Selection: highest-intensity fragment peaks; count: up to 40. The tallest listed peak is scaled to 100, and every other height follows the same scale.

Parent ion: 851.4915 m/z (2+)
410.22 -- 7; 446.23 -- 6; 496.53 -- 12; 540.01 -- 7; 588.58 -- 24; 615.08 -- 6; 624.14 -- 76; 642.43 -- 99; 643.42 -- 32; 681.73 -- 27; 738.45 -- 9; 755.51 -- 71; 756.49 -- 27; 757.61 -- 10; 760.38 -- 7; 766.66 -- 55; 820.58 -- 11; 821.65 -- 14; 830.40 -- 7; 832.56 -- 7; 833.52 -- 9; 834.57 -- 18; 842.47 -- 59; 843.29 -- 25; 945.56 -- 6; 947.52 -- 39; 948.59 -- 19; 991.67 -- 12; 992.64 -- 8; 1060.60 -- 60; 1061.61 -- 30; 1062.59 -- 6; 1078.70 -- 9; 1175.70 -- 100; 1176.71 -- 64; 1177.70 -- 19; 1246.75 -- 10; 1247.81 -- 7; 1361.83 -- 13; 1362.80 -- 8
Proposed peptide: AVGLDAPSHVLPVTGLR - high
Elemental formula: C76H128N22O22 | Mass error: +6.5 ppm | Intensity explained: 86% | Cleavages seen: 9 of 16 | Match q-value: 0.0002 | Protein match: Arginine biosynthesis bifunctional protein ArgJ (argJ, A0A1E7YMA8) | Protein positions: 2-18 | Species: Acidithiobacillus caldus
Explained peaks: {"y4": 446.23, "y9²⁺": 496.53, "y10²⁺": 540.01, "y11²⁺": 588.58, "y12-H2O²⁺": 615.08, "y12²⁺": 624.14, "y6": 642.43, "y6+i": 643.42, "y13²⁺": 681.73, "y7": 755.51, "y7+i": 756.49, "y15²⁺": 766.66, "b9-H2O": 830.40, "prec-H2O²⁺": 842.47, "b10": 947.52, "b10+i": 948.59, "y9": 991.67, "y9+i": 992.64, "b11": 1060.60, "b11+i": 1061.61, "y10": 1078.70, "y11": 1175.70, "y11+i": 1176.71, "y12": 1246.75, "y12+i": 1247.81, "y13": 1361.83, "y13+i": 1362.80}

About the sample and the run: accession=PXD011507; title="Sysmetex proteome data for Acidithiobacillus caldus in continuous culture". The material is from Acidithiobacillus caldus. Reference proteome of the acidophilic sulfur-oxidising bacterium Acidithiobacillus caldus grown axenically in continuous culture, part of a biomining project studying planktonic and biofilm cells of single and mixed acidophile cultures on chalcopyrite. Sample details: strain: DSM 8584; genome: GCF_000175575.2; setting: axenic continuous culture, 38 °C; medium: Mackintosh basal salt medium with 5 mM potassium tetrathionate, pH 2.0. The digestion used trypsin. Spectra from LTQ Orbitrap Elite, fragmentation method CID. Fragments were measured at unit resolution, so match them within 0.5 m/z.